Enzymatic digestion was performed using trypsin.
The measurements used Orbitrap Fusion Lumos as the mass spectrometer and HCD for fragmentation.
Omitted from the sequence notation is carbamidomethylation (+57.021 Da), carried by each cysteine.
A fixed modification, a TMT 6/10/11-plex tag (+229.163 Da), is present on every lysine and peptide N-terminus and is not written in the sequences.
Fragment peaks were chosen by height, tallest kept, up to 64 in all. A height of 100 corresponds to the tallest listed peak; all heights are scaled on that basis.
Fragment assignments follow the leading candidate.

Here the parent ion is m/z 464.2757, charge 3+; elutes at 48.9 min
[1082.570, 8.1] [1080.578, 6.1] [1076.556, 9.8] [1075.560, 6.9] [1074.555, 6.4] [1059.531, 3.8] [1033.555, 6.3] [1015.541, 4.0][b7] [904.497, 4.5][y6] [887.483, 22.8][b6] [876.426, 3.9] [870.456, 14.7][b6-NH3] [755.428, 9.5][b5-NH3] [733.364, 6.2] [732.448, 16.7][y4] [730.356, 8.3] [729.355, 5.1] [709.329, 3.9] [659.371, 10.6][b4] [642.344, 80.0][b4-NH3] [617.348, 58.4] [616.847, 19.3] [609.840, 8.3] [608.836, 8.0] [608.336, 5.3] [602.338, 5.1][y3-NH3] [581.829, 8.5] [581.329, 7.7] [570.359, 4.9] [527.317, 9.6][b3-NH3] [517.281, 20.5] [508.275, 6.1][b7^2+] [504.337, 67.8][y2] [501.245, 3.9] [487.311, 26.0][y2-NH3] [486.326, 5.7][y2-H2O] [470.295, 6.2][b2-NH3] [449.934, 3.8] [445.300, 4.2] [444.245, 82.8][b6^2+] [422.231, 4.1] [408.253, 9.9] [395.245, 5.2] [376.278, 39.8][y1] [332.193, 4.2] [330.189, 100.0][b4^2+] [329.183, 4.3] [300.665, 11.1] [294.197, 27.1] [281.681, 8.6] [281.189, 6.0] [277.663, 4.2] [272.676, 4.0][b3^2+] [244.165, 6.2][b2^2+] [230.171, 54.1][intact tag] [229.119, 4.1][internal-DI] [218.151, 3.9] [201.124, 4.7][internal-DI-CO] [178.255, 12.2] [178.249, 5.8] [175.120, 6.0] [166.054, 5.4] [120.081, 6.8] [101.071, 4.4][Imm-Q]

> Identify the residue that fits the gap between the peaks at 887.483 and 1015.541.
The spacing of 128.058 matches glutamine (Q), whose residue mass is 128.059.

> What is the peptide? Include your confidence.
TRGDIDQK - 0.98

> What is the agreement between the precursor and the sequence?
The calculated m/z equals 464.2733; accordingly, the error equals +5.1 ppm.